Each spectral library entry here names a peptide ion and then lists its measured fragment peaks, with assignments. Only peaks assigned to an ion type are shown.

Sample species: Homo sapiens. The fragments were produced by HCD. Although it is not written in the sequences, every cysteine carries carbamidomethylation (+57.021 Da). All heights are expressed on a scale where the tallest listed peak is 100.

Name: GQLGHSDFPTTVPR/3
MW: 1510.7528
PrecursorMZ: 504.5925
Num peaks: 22
110.072 32 imm H
120.081 48 imm F
169.061 44 b2-NH3
171.113 17 int(LG)
175.119 28 y1
186.088 61 b2
195.088 25 int(GH)
255.146 61 y2-NH3
272.172 85 y2
335.698 27 y6 2+
371.241 29 y3
397.147 15 int(GHSD)
472.289 100 y4
555.327 15 y5-H2O
569.787 17 y10-H2O 2+
573.337 91 y5
652.379 87 y6-H2O
670.389 48 y6
695.314 19 b7
799.447 17 y7-H2O
842.381 21 b8
1001.506 16 y9-H2O
Probability: 99%

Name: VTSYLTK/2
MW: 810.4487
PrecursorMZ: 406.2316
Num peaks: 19
129.103 36 y1-H2O
130.087 11 y1-NH3
136.076 55 imm Y
147.114 10 y1
173.129 60 a2
183.114 7 b2-H2O
187.144 24 int(LT-CO)
201.124 31 b2
215.141 7 int(LT)
223.108 14 int(SY-CO)
248.160 62 y2
251.103 12 int(SY)
334.141 12 int(TSY-H2O)
352.152 8 int(TSY)
361.245 33 y3
364.187 7 int(SYL)
524.306 13 y4
611.338 100 y5
712.388 95 y6
Probability: 99%

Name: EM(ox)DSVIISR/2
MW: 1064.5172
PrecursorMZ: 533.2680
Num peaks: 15
158.093 7 y1-NH3
175.120 47 y1
203.068 6 int(DS)
213.089 19 b2-CH4SO
245.127 8 y2-NH3
259.076 55 b2-H2O
262.152 43 y2
374.103 22 b3-H2O
375.237 54 y3
461.137 10 b4-H2O
488.322 100 y4
587.391 29 y5
674.425 29 y6
771.443 17 y7-H2O
789.451 50 y7
Probability: 99%

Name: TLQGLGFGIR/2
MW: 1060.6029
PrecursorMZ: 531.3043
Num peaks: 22
120.080 6 imm F
143.117 7 int(GL-CO)
158.091 2 y1-NH3
171.112 1 int(GL)
175.118 11 y1
186.086 3 int(QG)
187.143 100 a2
215.137 15 b2
242.148 2 int(LQ)
288.202 2 y2
299.170 2 int(LQG)
328.198 2 y3-NH3
345.222 19 y3
375.202 2 int(GLGF)
475.265 2 y4-NH3
492.292 11 y4
549.311 46 y5
662.394 11 y6
702.392 2 y7-NH3
719.414 55 y7
830.447 23 y8-NH3
847.472 42 y8
Probability: 99%